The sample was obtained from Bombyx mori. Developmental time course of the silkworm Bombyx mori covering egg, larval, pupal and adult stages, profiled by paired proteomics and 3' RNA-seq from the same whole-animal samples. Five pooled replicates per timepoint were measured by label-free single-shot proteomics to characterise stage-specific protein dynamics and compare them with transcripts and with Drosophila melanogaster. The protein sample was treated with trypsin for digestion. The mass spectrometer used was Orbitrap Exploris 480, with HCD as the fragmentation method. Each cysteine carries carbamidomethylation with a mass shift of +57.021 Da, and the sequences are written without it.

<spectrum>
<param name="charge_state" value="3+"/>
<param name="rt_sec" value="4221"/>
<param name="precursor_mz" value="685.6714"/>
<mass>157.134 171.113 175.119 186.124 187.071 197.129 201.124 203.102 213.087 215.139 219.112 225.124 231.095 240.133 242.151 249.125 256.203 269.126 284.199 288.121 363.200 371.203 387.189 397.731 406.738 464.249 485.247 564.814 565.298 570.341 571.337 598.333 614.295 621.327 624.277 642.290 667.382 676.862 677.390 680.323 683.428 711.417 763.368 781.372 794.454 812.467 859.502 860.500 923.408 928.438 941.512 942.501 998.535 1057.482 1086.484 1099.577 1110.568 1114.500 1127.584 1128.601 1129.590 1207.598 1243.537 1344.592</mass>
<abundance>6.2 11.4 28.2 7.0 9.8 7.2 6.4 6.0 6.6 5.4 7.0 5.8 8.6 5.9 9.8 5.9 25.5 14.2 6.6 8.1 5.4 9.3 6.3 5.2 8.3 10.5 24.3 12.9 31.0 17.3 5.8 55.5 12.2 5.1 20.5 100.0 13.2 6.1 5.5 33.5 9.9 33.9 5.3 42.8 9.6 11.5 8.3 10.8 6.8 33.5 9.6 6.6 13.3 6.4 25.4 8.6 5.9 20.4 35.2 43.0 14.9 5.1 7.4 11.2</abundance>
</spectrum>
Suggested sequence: RVDNIITEGEFTDTTTSR
Confidence in the match: confident, 99%
Modifications: none
Chemical formula: C85H139N25O34
Theoretical neutral mass: 2053.9916 Da
Order taken from the database: R1-D3, T16-S17
Fragment assignments:
598.333 b5
781.372 y7
1127.584 b10
711.417 b6
928.438 y8
680.323 y6
565.298 y5
175.119 y1
485.247 b4
1114.500 y10
570.341 a5
998.535 b9
812.467 b7
1344.592 y12
464.249 y4
187.071 internal EG
794.454 b7-H2O
941.512 b8
371.203 b3
1099.577 a10
406.738 b7++
288.121 internal TEG
1243.537 y11
197.129 internal IT-H2O
1057.482 y9
203.102 internal TT
249.125 internal FT
215.139 internal IT
363.200 y3
763.368 y7-H2O
397.731 b7-H2O++